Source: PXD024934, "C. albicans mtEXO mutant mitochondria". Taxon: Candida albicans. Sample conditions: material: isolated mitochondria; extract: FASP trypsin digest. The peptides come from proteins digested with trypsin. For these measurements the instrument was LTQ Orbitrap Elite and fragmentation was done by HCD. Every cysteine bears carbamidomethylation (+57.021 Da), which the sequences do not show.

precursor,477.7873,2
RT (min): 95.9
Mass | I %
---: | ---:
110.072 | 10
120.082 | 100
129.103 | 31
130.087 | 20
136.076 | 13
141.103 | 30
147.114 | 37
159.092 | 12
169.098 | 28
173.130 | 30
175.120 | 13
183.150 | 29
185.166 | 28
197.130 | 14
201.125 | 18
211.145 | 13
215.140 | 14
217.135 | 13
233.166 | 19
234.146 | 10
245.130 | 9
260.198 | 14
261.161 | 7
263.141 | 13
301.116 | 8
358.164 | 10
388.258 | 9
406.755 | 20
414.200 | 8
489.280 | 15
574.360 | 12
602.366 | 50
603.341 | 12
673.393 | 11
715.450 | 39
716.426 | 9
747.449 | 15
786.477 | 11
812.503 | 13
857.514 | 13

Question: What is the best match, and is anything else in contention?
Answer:
#1 PAIGNEILK (99%)

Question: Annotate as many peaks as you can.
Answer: 147.114 is y1, 260.198 is y2, 673.393 is y6, 786.477 is y7, 857.514 is y8, 169.098 is b2, 129.103 is y1-H2O, 130.087 is y1-NH3, 141.103 is a2, 301.116 is int GNE, 414.200 is int IGNE

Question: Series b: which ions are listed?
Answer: b2.

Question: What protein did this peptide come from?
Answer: Prohibitin (PHB1, Q59SS4), residues 120 to 128 (shared; other genes: 1).